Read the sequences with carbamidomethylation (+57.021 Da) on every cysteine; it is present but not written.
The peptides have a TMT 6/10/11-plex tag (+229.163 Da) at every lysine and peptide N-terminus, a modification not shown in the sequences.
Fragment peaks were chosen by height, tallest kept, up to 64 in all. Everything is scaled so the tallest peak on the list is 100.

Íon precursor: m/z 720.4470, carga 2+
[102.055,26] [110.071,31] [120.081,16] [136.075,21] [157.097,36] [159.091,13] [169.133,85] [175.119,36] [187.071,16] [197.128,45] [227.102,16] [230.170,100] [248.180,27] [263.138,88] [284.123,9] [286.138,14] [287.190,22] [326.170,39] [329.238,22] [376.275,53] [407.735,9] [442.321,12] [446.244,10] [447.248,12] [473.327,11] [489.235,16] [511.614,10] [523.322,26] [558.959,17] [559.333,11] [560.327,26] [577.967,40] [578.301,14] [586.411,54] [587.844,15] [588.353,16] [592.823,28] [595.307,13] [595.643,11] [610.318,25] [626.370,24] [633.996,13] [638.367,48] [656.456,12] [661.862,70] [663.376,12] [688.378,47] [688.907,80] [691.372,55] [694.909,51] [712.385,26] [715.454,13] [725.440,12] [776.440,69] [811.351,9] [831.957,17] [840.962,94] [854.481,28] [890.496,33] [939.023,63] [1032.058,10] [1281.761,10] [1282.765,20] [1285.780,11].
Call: GPLEVEPLK, 70%
Peak identities:
- 102.055: imm. E
- 230.170: cleaved tag
- 287.190: b1
- 376.275: y1
- 586.411: y3
- 626.370: b4
- 715.454: y4
- 725.440: b5
- 854.481: b6

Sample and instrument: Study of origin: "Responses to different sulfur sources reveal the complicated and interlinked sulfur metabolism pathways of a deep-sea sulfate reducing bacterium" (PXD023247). Source species: Oceanidesulfovibrio marinus. Recorded for this sample: run type: fraction series; strain: CS1; material: cells. Proteins were cut into peptides with trypsin. Instrument used: Q Exactive Plus. Fragmentation used: HCD.